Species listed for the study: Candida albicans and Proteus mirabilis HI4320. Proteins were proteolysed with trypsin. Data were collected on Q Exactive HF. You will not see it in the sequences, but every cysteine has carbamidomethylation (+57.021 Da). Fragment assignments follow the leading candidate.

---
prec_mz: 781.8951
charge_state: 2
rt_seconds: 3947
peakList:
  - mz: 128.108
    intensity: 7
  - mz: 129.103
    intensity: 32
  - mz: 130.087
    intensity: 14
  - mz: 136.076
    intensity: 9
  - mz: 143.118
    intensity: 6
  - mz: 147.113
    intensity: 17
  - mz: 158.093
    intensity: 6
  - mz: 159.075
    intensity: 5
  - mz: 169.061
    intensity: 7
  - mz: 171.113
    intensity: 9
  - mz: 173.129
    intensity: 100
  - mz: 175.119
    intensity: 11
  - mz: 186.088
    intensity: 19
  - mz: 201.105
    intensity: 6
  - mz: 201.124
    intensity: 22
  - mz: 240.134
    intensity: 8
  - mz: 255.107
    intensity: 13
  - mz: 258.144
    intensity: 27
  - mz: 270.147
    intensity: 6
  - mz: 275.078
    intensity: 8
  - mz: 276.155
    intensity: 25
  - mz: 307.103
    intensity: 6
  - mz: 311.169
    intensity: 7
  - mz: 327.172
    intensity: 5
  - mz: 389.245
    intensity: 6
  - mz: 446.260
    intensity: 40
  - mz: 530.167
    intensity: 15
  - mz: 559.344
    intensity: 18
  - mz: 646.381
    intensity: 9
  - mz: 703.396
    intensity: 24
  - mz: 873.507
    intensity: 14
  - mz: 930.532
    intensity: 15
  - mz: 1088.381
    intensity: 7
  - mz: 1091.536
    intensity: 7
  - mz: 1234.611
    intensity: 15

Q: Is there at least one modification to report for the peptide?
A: Negative.

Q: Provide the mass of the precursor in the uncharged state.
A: Neutral mass = 2 × (m/z − 1.00728) = 1561.776 Da.

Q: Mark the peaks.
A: 129.103 is y1-H2O+, 130.087 is y1-NH3+, 143.118 is int GL-CO, 147.113 is y1+, 158.093 is int QG-CO, 171.113 is int GL, 173.129 is a2+, 186.088 is int QG, 201.124 is b2+, 258.144 is y2-H2O+, 276.155 is y2+, 311.169 is b3-H2O+, 389.245 is y3+, 446.260 is y4+, 559.344 is y5+, 646.381 is y6+, 703.396 is y7+, 873.507 is y9+, 930.532 is y10+, 1234.611 is y13+

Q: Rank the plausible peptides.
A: SIQGSCGGLGSIGIEK 99%

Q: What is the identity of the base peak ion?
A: At m/z 173.129 the ion is a2+, which denotes the first 2 residues (SI), charge 1+, minus CO.